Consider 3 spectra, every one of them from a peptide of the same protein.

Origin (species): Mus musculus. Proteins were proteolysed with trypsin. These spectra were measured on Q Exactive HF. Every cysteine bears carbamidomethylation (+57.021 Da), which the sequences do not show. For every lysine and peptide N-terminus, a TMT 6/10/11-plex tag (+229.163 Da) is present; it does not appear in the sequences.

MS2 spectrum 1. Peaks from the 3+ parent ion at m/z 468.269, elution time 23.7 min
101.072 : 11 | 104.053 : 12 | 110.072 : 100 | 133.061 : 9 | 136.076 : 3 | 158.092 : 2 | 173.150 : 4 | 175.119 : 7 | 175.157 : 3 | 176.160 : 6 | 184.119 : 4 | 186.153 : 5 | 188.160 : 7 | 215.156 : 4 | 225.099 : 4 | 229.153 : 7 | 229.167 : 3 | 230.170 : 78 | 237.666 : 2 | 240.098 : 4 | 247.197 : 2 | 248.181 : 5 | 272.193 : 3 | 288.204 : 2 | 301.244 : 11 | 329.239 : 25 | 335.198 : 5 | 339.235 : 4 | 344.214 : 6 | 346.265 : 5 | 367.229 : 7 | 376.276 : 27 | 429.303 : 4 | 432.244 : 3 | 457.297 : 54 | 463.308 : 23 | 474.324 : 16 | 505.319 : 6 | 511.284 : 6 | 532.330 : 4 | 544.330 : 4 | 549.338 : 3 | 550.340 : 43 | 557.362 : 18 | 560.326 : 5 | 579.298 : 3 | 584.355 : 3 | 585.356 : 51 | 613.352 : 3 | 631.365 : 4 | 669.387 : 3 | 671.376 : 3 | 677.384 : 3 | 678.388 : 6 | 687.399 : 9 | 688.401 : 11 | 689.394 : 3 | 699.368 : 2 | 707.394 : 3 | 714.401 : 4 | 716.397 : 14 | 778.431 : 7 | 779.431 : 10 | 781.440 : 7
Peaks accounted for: y1+ +K (376.28), y2+ +S (463.31), y3+ +S (550.34), y4+ +H (687.40), b1+ +V (329.24), b2+ +Q (457.30), b3+ +Q (585.36), b4+ +M (716.40), y3-H2O+ (532.33), y4-H2O+ (669.39), y4-H2O++ (335.20), b4-NH3+ (699.37), a1+ (301.24), a2+ (429.30), a3+ (557.36), a4+ (688.40), internal HS (225.10), Q immonium (101.07), M immonium (104.05), H immonium (110.07), intact tag (230.17)
Candidates:
1. VQQMHSSK (almost certain)

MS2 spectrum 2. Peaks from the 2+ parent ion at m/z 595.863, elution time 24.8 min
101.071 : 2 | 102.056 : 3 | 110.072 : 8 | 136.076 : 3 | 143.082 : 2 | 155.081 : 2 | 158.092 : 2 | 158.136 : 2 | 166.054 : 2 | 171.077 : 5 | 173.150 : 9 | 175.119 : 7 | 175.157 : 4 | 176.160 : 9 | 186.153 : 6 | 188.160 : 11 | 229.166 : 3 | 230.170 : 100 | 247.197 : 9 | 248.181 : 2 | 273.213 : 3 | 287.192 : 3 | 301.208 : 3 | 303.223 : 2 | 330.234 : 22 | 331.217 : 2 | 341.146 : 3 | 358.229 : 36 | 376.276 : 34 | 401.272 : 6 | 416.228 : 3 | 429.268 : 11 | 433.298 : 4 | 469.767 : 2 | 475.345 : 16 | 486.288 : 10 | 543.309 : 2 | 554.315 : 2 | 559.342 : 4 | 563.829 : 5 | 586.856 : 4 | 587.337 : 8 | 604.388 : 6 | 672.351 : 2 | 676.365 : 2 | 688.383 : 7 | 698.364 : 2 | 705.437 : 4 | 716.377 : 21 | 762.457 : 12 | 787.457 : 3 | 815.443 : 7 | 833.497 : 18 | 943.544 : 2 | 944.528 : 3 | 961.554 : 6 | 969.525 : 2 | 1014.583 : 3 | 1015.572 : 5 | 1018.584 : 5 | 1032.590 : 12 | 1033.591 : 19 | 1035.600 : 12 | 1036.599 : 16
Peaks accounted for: y1+ +K (376.28), y2+ +V (475.35), y3+ +E (604.39), y4+ +T (705.44), y5+ +G (762.46), y6+ +A (833.50), b1+ +Q (358.23), b2+ +A (429.27), b3+ +G (486.29), b4+ +T (587.34), b5+ +E (716.38), b6+ +V (815.44), b5-H2O+ (698.36), a1+ (330.23), a2+ (401.27), a4+ (559.34), a5+ (688.38), a6+ (787.46), p-H2O++ (586.86), Q immonium (101.07), E immonium (102.06), intact tag (230.17)
Candidates:
1. QAGTEVK (almost certain)

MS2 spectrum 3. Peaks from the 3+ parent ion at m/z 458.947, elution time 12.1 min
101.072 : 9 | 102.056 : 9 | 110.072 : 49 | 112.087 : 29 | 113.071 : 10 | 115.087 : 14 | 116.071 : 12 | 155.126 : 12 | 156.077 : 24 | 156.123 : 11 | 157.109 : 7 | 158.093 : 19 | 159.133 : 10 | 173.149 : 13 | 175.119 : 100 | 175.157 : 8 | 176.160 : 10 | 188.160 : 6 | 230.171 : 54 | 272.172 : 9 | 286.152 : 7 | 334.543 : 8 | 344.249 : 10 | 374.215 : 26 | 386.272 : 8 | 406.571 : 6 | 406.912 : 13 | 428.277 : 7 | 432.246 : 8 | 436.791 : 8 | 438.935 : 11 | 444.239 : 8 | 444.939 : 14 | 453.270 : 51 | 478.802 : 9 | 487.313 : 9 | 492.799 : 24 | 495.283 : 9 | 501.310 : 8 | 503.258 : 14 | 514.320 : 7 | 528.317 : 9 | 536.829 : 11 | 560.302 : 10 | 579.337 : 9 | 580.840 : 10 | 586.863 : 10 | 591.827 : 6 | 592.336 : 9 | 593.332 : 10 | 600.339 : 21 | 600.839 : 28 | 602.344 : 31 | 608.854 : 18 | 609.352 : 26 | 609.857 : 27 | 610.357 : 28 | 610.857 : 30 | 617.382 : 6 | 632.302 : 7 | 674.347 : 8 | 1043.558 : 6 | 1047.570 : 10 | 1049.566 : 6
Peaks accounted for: y1+ +R (175.12), y3+ +AQ (374.22), y4+ +E (503.26), y5+ +E (632.30), y6++ +K (495.28), b1+ +R (386.27), b3++ +KE (436.79), b4++ +E (501.31), b5++ +A (536.83), y1-H2O+ (157.11), y1-NH3+ (158.09), y2-NH3+ (286.15), b3-NH3++ (428.28), b4-NH3++ (492.80), b5-NH3++ (528.32), p-NH3+++ (453.27), Q immonium (101.07), E immonium (102.06), R-NH3 immonium (112.09), intact tag (230.17)
Candidates:
1. RKEEAQR (almost certain)

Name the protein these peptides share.
UBX domain-containing protein 4 (Ubxn4, Q8VCH8).

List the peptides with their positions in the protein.
VQQMHSSK (109-116), RKEEAQR (213-219), QAGTEVK (300-306).

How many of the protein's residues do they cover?
Sequence coverage is 4% (22 of 506 residues).